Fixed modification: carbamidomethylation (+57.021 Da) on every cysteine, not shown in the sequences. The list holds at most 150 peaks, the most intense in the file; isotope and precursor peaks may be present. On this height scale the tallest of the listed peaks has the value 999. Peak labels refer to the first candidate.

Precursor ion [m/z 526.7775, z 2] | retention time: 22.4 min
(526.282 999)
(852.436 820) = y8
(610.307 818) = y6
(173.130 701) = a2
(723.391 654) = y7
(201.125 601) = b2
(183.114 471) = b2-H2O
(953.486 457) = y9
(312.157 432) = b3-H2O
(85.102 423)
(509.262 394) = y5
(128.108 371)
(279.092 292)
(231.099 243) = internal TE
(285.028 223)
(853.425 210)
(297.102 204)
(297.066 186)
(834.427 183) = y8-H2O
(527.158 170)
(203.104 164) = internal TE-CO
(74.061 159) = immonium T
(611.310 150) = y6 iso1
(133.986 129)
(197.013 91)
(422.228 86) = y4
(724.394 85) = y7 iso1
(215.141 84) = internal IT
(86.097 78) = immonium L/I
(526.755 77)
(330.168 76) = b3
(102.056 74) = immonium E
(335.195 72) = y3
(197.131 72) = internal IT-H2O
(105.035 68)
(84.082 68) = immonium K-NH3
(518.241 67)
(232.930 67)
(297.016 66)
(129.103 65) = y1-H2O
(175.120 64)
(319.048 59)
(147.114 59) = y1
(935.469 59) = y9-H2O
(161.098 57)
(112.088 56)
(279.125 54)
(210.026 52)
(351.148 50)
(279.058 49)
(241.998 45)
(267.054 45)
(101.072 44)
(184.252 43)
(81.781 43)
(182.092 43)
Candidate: VTEITSSSTK
Conf.: confident, 99%
Alternatives: none
Elemental formula: C43H77N11O19 | Calculated monoisotopic mass: 1051.5397 Da | Mass error: +0.7 ppm | Cleavages seen: 8 of 9 | Measured neutral mass: 1051.540 Da | Residues the ladder does not order: S8-T9

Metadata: Digestion was done with trypsin. Data were collected on Q Exactive.